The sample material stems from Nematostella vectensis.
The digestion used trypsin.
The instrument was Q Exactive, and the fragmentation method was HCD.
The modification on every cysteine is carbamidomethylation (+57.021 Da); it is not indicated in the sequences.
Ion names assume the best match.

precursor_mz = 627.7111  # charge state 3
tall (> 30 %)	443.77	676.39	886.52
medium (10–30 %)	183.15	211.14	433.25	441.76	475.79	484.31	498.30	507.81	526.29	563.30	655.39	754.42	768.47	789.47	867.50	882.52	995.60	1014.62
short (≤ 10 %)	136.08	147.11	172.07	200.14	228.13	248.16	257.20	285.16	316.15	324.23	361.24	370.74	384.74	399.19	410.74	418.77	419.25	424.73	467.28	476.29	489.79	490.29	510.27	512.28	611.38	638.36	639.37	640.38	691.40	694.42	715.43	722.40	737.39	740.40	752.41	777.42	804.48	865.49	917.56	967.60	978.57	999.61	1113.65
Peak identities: 147.11 y1 +K; 248.16 y2 +T; 361.24 y3 +L; 563.30 y5 +SD; 676.39 y6 +L; 789.47 y7 +I; 886.52 y8 +P; 443.77 y8(2+); 999.61 y9 +I; 1113.65 y10 +N; 257.20 b2 +KK; 655.39 b7; 768.47 b8 +I; 384.74 b8(2+); 882.52 b9 +N; 441.76 b9(2+); 995.60 b10 +I; 498.30 b10(2+); 638.36 b7-NH3; 865.49 b9-NH3; 433.25 b9-NH3(2+); 978.57 b10-NH3; 489.79 b10-NH3(2+); 694.42 b14-H2O(2+); 967.60 a10; 172.07 internal GN; 183.15 internal IP-CO; 200.14 internal NI-CO; 211.14 internal IP; 228.13 internal NI; 285.16 internal IGN; 316.15 internal LSD; 324.23 internal IPI; 526.29 internal PILSD; 639.37 internal PILSDL
Shortlist:
1. KKGGIGNINIPILSDLTK: 99%
Calculated mass: 1880.1095 Da
Share of listed intensity explained: 70%
Bonds covered: 11 of 17
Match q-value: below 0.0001
Order not shown by the fragments: G3-N7, S14-D15